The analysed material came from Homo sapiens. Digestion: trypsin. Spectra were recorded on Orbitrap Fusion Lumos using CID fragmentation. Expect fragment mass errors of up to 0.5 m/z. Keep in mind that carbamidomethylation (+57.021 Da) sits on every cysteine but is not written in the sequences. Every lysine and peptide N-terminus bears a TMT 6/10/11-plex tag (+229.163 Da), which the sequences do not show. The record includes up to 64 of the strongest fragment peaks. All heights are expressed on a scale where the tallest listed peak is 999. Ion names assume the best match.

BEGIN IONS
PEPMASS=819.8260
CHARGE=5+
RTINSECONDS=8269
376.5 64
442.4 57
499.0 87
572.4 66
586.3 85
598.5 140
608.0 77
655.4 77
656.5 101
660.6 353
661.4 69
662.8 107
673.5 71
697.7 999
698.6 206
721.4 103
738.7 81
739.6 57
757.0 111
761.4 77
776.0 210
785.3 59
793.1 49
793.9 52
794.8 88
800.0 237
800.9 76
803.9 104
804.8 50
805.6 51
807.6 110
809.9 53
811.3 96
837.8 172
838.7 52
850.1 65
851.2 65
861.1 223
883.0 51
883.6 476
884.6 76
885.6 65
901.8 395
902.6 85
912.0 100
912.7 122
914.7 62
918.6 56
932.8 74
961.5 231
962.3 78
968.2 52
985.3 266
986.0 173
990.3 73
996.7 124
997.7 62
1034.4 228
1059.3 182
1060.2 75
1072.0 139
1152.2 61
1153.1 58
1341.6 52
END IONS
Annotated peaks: b7²⁺ = 499.0, b3 = 586.3, b4-H2O = 655.4, y6 = 656.5, y17³⁺ = 660.6, b4 = 673.5, y11²⁺ = 697.7, y20³⁺ = 757.0, y21³⁺ = 800.0, y22³⁺ = 837.8, b13²⁺ = 850.1, b6 = 883.6, b6 M+1 = 884.6, b23³⁺ = 901.8, b14²⁺ = 914.7, y25³⁺ or y16²⁺ = 961.5, y26³⁺ = 985.3, b7 = 996.7, b7 M+1 = 997.7, b17²⁺ = 1059.3, y28³⁺ = 1072.0, b19²⁺ = 1152.2
Candidate sequences:
- ELNSPILFAFSHLESSDGEAGRDPPAKDVMPGPR [0.99]
Modifications: only the fixed ones
Precursor mass error: -0.0 ppm
Share of listed intensity explained: 54%
Protein match: Adhesion G protein-coupled receptor E5 (ADGRE5, P48960)
Residues: 457-490
Measured neutral mass: 4094.094 Da